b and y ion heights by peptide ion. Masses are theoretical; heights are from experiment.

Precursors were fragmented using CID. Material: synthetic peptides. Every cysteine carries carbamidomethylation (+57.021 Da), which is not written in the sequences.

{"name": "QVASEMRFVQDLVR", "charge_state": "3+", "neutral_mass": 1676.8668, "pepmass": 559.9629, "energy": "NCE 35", "mz": [725.877,582.321,630.357,516.801,502.298,690.359,646.286,475.232,315.682,387.271,228.134,515.246,524.766,702.851], "intensity": [100,76,62,52,43,38,29,14,10,10,5,5,5,5], "label": ["y(12)++","y(9)++","y(5)","y(8)++","y(4)","y(11)++","b(6)","b(8)++","y(5)++","y(3)","b(2)","b(5)","b(9)++","b(12)++"]}

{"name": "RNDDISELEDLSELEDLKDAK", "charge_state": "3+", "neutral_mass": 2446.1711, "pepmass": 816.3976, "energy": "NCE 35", "mz": [1115.521,1147.584,830.364,1187.517,931.509,574.356,1151.040,614.289,943.448,689.383,501.205,1060.552,973.994,1072.491,1300.602,688.351,594.262,701.321,752.872,1031.507,694.320,333.177,630.838,937.419,1516.676,461.272,758.842,1260.668,1375.695,386.178,472.228,650.804,879.905,993.961,1058.008,1387.634,530.780,873.936,917.452,1089.021,1504.738,466.258,536.749,809.415,1146.042,345.195,1758.803,1873.830], "intensity": [100,32,28,28,23,22,18,17,17,16,15,15,14,14,11,10,9,9,9,9,8,6,6,6,6,5,5,5,5,4,4,4,4,4,4,4,3,3,3,3,3,2,2,2,2,1,1,1], "label": ["b(19)++","y(10)","b(7)","b(10)","y(8)","y(5)","b(20)++","b(5)","b(8)","y(6)","b(4)","y(9)","y(17)++","b(9)","b(11)","y(12)++","b(10)++","b(6)","y(13)++","y(18)++","b(12)++","y(3)","y(11)++","b(16)++","b(13)","y(4)","b(13)++","y(11)","y(12)","b(3)","b(8)++","b(11)++","b(15)++","b(17)++","b(18)++","b(12)","y(9)++","y(15)++","y(16)++","y(19)++","y(13)","y(8)++","b(9)++","y(14)++","y(20)++","y(6)++","b(15)","b(16)"]}

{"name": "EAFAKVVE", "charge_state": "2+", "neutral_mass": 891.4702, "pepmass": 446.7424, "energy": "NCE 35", "mz": [148.060,474.292,346.197,247.129,545.329,692.398,373.216,745.424,201.087,419.193,382.221,348.155,646.356,763.435], "intensity": [100,54,41,35,22,20,17,15,9,9,7,4,4,4], "label": ["y(1)","y(4)","y(3)","y(2)","y(5)","y(6)","b(7)++","b(7)","b(2)","b(4)","y(7)++","b(3)","b(6)","y(7)"]}

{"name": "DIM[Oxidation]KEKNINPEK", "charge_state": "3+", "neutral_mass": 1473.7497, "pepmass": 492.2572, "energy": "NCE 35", "mz": [623.827,550.309,600.335,551.782,664.829,373.208,714.378,276.155,633.291,229.118,438.218,761.386,147.113,376.154,421.740,486.261,244.129,357.693,381.197,504.249,680.369,842.473,875.429,971.516], "intensity": [100,29,29,22,22,20,14,11,11,8,8,8,6,6,6,6,5,5,5,3,3,2,2,2], "label": ["y(10)++","y(9)++","y(5)","b(9)++","b(11)++","y(3)","y(6)","y(2)","b(5)","b(2)","b(7)++","b(6)","y(1)","b(3)","y(7)++","y(8)++","y(4)++","y(6)++","b(6)++","b(4)","y(11)++","y(7)","b(7)","y(8)"]}

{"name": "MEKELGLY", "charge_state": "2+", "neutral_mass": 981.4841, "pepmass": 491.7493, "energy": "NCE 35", "mz": [722.408,801.417,182.081,851.451,261.090,631.312,688.333,295.165,401.212,352.187,518.228,465.271,389.185,594.313,344.670], "intensity": [100,96,56,39,33,31,20,15,13,10,7,6,3,3,1], "label": ["y(6)","b(7)","y(1)","y(7)","b(2)","b(5)","b(6)","y(2)","b(7)++","y(3)","b(4)","y(4)","b(3)","y(5)","b(6)++"]}

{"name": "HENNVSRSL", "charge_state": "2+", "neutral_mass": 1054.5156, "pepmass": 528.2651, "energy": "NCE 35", "mz": [789.421,918.464,267.109,462.267,419.202,675.378,594.263,561.336,375.235,495.195,381.152,219.134,681.295], "intensity": [100,42,40,39,22,17,14,11,6,6,3,2,2], "label": ["y(7)","y(8)","b(2)","y(4)","b(7)++","y(6)","b(5)","y(5)","y(3)","b(4)","b(3)","y(2)","b(6)"]}

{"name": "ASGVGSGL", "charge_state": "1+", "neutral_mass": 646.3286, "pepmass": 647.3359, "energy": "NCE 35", "mz": [489.267,315.166,459.220,333.177,432.245,372.188,516.241,576.299,276.155,189.123,216.098], "intensity": [100,70,58,41,39,36,36,8,5,4,4], "label": ["y(6)","b(4)","b(6)","y(4)","y(5)","b(5)","b(7)","y(7)","y(3)","y(2)","b(3)"]}

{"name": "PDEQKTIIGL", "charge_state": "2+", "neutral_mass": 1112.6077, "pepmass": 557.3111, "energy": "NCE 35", "mz": [491.764,925.499,812.415,463.253,470.188,901.535,302.207,598.283,189.123,213.087,342.130,644.434,772.493,516.339,699.331,1016.562,406.711,982.520,415.292,451.271,299.645,386.750,508.785], "intensity": [100,64,56,50,42,36,28,28,24,24,24,23,22,20,15,14,12,10,5,4,2,2,2], "label": ["b(9)++","b(8)","b(7)","b(8)++","b(4)","y(8)","y(3)","b(5)","y(2)","b(2)","b(3)","y(6)","y(7)","y(5)","b(6)","y(9)","b(7)++","b(9)","y(4)","y(8)++","b(5)++","y(7)++","y(9)++"]}

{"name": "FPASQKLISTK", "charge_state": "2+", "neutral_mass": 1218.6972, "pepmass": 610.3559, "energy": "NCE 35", "mz": [537.303,975.583,904.546,488.295,885.519,335.193,561.361,689.456,448.277,1073.599,245.128,817.514,531.256,452.777,772.435,972.551,1072.636,316.166,659.351,248.160,403.198,486.779,443.263], "intensity": [100,30,24,17,16,14,10,10,8,8,7,7,6,5,5,5,5,4,4,3,3,2,1], "label": ["b(10)++","y(9)","y(8)","y(9)++","b(8)","y(3)","y(5)","y(6)","y(4)","b(10)","b(2)","y(7)","b(5)","y(8)++","b(7)","b(9)","y(10)","b(3)","b(6)","y(2)","b(4)","b(9)++","b(8)++"]}